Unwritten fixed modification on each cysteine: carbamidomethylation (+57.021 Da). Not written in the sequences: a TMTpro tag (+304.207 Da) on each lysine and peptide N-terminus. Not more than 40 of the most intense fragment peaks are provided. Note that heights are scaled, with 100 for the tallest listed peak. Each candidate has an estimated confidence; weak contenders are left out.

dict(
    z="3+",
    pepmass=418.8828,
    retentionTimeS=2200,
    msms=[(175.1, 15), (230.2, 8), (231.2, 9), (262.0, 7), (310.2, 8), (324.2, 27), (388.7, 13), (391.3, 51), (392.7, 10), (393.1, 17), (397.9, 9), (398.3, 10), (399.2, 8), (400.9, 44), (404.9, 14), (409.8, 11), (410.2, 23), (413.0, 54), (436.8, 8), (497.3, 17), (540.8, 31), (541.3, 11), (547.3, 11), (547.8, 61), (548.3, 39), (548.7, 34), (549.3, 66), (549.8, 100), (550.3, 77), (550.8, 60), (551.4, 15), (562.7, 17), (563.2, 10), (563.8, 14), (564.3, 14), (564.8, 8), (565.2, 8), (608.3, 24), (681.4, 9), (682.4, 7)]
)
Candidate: RGEWCSR - highly likely
Modifications: only the fixed ones | Chemical formula: C46[13C]7H84N16[15N]2O15S | Calculated monoisotopic mass: 1253.6260 Da | Precursor mass error: +0.5 ppm | Share of listed intensity explained: 20% | Cleavages seen: 4 of 6 | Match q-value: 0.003 | Protein's organism: Streptomyces formicae | Stretches of unproven order: G2-E3, W4-C5
Fragment annotation:
| m/z | ion |
|---|---|
| 175.1 | y_1 |
| 262.0 | y_2 |
| 608.3 | y_4 |
| 397.9 | y_6++ |
| 231.2 | b_1++ |
| 324.2 | b_3++ |
| 497.3 | b_5++ |
| 540.8 | b_6++ |
| 413.0 | prec-H2O+++ |

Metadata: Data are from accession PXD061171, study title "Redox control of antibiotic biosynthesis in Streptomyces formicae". Species: Streptomyces formicae. Experimental condition: material: whole-cell biomass; medium: SFM agar; time: 5 days growth. Cleavage enzyme: trypsin. Measured on Orbitrap Eclipse (CID). Fragment m/z values are accurate only to about 0.5.